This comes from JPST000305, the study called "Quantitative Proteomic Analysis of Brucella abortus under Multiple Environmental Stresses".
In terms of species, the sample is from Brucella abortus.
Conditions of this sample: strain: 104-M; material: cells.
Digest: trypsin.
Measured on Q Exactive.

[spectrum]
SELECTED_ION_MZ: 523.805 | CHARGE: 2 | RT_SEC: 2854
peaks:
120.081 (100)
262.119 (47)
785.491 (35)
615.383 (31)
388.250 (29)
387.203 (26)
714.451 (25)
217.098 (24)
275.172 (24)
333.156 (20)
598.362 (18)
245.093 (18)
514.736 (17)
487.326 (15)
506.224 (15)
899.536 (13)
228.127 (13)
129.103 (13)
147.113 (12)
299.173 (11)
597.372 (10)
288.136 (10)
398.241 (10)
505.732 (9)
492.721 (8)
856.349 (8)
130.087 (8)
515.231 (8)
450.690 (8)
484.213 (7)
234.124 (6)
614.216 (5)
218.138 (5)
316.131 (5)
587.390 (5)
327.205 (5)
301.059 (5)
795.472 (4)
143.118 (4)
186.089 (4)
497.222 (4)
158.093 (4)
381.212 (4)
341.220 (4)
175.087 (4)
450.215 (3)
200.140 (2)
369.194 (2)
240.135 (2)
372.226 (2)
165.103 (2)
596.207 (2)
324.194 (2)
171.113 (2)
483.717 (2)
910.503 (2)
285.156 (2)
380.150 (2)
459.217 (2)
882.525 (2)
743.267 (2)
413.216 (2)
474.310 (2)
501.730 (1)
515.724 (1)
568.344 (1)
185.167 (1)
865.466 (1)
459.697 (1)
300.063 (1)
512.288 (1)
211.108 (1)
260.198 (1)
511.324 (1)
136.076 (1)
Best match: FNAVQVLGAK
Match probability: 0.99
Elemental formula: C48H79N13O13; Precursor neutral mass: 1045.595 Da; Stretches of unproven order: V6-L7, G8-A9
Ion assignments: y1 (147.113), y3 (275.172), y5 (487.326), y6 (615.383), y7 (714.451), y8 (785.491), y9 (899.536), b2 (262.119), b3 (333.156), y1-H2O (129.103), y1-NH3 (130.087), y2-H2O (200.140), y6-NH3 (598.362), b2-NH3 (245.093), b3-NH3 (316.131), a2 (234.124), int. AV-CO (143.118), int. NA-CO (158.093), int. AV (171.113), int. NA (186.089), int. NAV (285.156), int. AVQ (299.173), int. VQV (327.205), int. QVL (341.220), int. AVQV (398.241), int. NAVQ (413.216), immonium F (120.081)